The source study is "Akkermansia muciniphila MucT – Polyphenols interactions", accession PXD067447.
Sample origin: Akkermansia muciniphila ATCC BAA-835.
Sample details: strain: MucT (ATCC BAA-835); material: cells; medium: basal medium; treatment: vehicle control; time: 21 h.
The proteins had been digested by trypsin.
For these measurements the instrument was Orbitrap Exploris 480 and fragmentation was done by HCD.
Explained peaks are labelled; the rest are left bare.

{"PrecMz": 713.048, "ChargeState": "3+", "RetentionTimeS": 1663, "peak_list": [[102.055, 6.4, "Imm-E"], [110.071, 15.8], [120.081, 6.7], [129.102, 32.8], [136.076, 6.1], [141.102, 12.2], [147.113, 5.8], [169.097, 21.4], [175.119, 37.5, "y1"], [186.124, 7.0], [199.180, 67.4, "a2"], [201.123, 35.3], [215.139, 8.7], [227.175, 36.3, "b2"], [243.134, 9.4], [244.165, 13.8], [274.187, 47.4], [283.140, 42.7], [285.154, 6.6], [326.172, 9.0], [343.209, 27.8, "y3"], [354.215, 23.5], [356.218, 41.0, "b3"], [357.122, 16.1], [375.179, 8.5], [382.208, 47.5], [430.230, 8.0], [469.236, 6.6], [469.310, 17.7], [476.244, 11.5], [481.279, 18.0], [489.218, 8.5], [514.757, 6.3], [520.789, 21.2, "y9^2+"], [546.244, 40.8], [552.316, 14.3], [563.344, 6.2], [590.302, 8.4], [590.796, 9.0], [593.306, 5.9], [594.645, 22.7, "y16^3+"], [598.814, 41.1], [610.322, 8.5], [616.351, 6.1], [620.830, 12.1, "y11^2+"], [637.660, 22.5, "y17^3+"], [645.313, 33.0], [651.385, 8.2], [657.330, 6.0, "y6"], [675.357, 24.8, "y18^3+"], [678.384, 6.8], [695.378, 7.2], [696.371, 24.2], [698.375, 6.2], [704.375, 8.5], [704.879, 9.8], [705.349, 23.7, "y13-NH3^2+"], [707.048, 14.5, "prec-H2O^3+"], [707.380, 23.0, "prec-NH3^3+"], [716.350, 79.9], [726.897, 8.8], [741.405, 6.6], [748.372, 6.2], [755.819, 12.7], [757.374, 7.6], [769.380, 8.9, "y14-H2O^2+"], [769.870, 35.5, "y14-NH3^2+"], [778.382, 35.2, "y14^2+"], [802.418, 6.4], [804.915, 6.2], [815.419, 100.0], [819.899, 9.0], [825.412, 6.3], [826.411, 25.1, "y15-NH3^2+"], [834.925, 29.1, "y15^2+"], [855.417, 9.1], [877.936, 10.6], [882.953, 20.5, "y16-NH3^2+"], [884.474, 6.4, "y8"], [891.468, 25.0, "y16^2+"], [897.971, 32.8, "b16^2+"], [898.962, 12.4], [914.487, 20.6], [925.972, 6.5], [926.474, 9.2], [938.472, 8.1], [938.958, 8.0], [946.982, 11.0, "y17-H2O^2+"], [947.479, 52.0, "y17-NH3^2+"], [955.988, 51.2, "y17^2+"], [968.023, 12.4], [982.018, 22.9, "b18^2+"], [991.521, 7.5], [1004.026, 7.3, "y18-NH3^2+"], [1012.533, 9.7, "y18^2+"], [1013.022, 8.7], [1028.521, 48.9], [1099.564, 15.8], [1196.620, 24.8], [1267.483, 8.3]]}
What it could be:
  LIELIEGEAERARQGEPAR (very strong, 99%)
Molecular formula: C90H153N29O31
Share of listed intensity explained: 40%
Bond coverage: 11 of 18
From protein: Polyphosphate kinase (ppk, B2UQN5)
Species: Akkermansia muciniphila
Precursor neutral mass: 2136.122 Da
Another precursor seems to contribute: DIPANVVAVGNPCR, 2+, precursor 712.87. Ions: 326.17 b3, 375.18 y3, 546.24 y5, 610.32 b6, 645.31 y6, 716.35 y7, 815.42 y8, 914.49 y9, 1099.56 y11, 1196.62 y12